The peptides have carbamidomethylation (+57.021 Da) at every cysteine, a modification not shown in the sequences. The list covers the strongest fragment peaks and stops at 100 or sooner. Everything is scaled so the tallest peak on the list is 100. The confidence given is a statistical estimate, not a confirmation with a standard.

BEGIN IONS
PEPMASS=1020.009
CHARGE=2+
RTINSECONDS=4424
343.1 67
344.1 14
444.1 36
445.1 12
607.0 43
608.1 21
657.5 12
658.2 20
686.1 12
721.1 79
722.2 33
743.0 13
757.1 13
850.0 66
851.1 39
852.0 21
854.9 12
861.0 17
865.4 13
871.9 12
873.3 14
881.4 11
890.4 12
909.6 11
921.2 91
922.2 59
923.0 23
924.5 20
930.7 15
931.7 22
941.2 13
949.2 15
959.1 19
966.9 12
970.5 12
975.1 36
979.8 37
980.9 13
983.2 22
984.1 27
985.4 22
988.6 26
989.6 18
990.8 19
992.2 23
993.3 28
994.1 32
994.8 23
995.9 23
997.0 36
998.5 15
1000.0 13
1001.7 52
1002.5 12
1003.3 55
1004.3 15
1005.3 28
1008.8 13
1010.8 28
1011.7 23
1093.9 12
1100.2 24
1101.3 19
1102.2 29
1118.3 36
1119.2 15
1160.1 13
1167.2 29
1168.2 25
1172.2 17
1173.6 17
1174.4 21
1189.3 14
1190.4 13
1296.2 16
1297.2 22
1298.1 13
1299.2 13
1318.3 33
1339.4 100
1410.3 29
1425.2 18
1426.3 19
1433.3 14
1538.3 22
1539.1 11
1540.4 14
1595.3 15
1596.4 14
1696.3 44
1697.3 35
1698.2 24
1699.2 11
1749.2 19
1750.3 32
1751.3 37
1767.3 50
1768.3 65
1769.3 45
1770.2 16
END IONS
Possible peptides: {"LNSSVLEEFVAENYTAPR": "fairly high"}
PTMs: none | Formula: C90H139N23O31 | Theoretical neutral mass: 2038.0007 Da | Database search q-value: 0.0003 | Precursor neutral mass: 2038.003 Da | Stretches of unproven order: L1-E7, F9-V10, A16-R18
What each peak is: 343.1 y3, 444.1 y4, 445.1 y4 iso1, 607.0 y5, 608.1 y5 iso1, 721.1 y6, 722.2 y6 iso1, 743.0 b7, 850.0 y7, 851.1 y7 iso1, 921.2 y8, 922.2 y8 iso1, 1010.8 parent-H2O^2, 1118.3 b10, 1119.2 b10 iso1, 1167.2 y10, 1168.2 y10 iso1, 1189.3 b11, 1190.4 b11 iso1, 1318.3 b12

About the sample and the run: Digest: trypsin. Peptides were fragmented with CID. The fragment scans are low resolution (about ±0.5 m/z).